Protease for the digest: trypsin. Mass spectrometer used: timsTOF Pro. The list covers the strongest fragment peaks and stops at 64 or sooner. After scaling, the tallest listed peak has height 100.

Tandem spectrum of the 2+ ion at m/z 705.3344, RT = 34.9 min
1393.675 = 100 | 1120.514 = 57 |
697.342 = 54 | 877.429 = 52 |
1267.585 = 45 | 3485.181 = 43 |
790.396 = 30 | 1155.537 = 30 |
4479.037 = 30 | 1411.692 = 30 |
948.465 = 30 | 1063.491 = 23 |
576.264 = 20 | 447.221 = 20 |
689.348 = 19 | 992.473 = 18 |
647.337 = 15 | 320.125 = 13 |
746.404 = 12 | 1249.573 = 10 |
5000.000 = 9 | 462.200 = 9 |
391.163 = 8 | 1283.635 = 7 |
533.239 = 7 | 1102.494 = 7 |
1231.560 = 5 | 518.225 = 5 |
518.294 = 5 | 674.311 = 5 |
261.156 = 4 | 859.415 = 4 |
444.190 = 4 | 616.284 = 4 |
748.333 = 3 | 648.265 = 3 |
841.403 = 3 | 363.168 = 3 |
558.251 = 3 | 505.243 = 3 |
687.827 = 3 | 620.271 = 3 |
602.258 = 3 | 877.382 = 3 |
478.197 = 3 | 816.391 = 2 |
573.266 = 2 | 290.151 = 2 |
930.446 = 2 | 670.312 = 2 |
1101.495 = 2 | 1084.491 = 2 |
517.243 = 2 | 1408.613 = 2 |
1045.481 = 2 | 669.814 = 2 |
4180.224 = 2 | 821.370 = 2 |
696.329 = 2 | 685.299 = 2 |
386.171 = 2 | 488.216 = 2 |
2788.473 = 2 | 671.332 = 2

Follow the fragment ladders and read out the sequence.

Given a precursor m/z of 705.3344 and a charge of 2+, the neutral mass equals 1408.654 Da.

y series, read from the C-terminus, beginning at water plus a proton (19.018):
y2 261.156: +242.138 = a gap that fits E + L/I, or K + N (order open)
y ion 447.221: +186.065 = a gap that fits W, or A + D, or E + G (order open)
y ion 576.264: +129.043 = E
y ion 689.348: +113.084 = L/I
y ion 790.396: +101.048 = T
y ion 877.429: +87.033 = S
y ion 948.465: +71.036 = A
y ion 1063.491: +115.026 = D
y ion 1120.514: +57.023 = G
y ion 1267.585: +147.071 = F
From the last y ion to the whole peptide (MH+): 142.08 = maybe A + A

For the b series, read from the N-terminus and start from a proton (1.007):
b ion 290.151: +289.144 = a gap (residues unknown)
b ion 462.200: +172.049 = a gap that fits D + G (order open)
b ion 533.239: +71.039 = A
b ion 620.271: +87.032 = S

Result: [gap 142.08]FGDASTLE[gap 186.065][gap 242.138], incomplete where a mass is shown. Mass does not tell L from I, so L stands for either.

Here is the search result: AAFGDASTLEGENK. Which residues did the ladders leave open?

- AA: calculated 142.074, observed 142.08
- GE: calculated 186.064, observed 186.065
- NK: calculated 242.138, observed 242.138
Peptide mass: 1408.647 Da (calculated).

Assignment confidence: high
Peak identities:
- y2, 261.156
- b3, 290.151
- int FGD, 320.125
- int AFGD, 391.163
- b5-H2O, 444.190
- y4, 447.221
- b5, 462.200
- a6, 505.243
- b6, 533.239
- y5-H2O, 558.251
- y5, 576.264
- b7-H2O, 602.258
- b7, 620.271
- y13^2, 669.814
- y13^2+i, 670.312
- y6-H2O, 671.332
- y6, 689.348
- precursor-H2O^2, 696.329
- y7, 790.396
- b9-H2O, 816.391
- y8-H2O, 859.415
- y8, 877.429
- y9, 948.465
- y10-H2O, 1045.481
- y10, 1063.491
- y11-H2O, 1102.494
- y11, 1120.514
- y12-H2O, 1249.573
- y12, 1267.585